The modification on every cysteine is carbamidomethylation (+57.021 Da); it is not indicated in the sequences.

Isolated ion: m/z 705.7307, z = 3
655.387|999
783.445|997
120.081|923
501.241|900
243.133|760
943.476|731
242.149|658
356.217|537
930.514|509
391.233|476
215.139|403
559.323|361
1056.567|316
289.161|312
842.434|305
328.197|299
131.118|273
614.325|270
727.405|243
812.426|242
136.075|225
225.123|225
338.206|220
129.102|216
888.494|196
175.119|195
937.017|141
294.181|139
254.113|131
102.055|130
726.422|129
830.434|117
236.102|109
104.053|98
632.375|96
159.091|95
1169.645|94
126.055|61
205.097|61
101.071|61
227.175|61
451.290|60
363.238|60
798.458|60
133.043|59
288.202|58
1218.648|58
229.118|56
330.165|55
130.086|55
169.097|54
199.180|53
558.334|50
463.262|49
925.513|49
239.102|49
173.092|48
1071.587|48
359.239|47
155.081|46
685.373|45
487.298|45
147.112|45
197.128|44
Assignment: LQPPPVPAPSSLFGAPAQALR via the M+1 peak
Reliability: 90%
Mods: none
Molecular formula: C98H156N26O26
Share of listed intensity explained: 46%
Bonds covered: 13 of 20
Taxon: Homo sapiens
Order taken from the database: L1-Q2, P4-V6, P7-S11
Peak labels: 655.387 [y6+]; 783.445 [y8+]; 120.081 [immonium F]; 242.149 [b2+]; 930.514 [y9+]; 391.233 [PPPV internal]; 559.323 [PPPVPA internal]; 328.197 [y6++]; 225.123 [b2-NH3+]; 888.494 [y18++]; 175.119 [y1+]; 937.017 [y19++]; 294.181 [PPV internal]; 726.422 [y7+]; 632.375 [b6+]; 101.071 [immonium Q]; 288.202 [y2+]; 558.334 [y5+]; 1071.587 [b11+]; 359.239 [y3+]; 487.298 [y4+]

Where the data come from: Source organism: Homo sapiens. Sample conditions: method: strong cation exchange fractionation; extract: strong cation exchange peptide fraction; fraction: SCX fraction 4. enzyme=trypsin. Ions fragmented via HCD.